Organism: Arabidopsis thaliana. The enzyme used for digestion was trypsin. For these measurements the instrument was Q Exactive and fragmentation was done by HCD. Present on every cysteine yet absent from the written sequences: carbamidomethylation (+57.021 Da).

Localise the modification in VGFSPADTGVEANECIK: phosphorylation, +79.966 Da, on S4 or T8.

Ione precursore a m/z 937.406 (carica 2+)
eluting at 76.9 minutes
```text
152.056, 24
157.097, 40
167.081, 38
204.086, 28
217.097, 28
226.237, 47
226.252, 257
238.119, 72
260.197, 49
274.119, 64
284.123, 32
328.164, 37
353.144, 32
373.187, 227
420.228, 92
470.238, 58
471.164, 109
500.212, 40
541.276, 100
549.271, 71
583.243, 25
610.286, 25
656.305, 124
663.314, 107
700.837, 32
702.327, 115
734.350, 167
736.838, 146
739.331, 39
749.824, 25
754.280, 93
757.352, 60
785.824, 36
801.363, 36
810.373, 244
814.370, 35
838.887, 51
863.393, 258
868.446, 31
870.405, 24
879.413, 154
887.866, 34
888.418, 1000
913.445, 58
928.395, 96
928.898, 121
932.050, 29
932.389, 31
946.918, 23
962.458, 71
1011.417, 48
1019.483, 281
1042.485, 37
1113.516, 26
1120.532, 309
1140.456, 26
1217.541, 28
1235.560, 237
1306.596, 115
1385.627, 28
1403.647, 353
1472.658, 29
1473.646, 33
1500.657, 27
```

The observation of y10 at 1120.532, y11 at 1235.560 and y13 at 1403.647 is consistent with S4 and inconsistent with T8. So it is S4: VGFS[Phospho]PADTGVEANECIK.

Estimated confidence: 99%
Fragment assignments:
y2 260.197
y3 420.228
y4 549.271
y5 663.314
y6 734.350
y7 863.393
y8 962.458
y9 1019.483
y10 1120.532
y11 1235.560
y12 1306.596
y13 1403.647
y13^2 702.327
y14^2 785.824
y16^2 887.866
b2 157.097
b4 471.164
b7 754.280
b10 1011.417
b11 1140.456
y11-H2O 1217.541
y13-H2O 1385.627
y14-H3PO4 1472.658
y14-H3PO4^2 736.838
y15-H3PO4^2 810.373
y16-H3PO4^2 838.887
b4-H3PO4 373.187
b5-H3PO4 470.238
b6-H3PO4 541.276
b7-H3PO4 656.305
b8-H3PO4 757.352
b9-H3PO4 814.370
b10-H3PO4 913.445
b11-H3PO4 1042.485
b12-H3PO4 1113.516
precursor-H3PO4^2 888.418
precursor-H2O^2 928.395
precursor-NH3^2 928.898
int PAD 284.123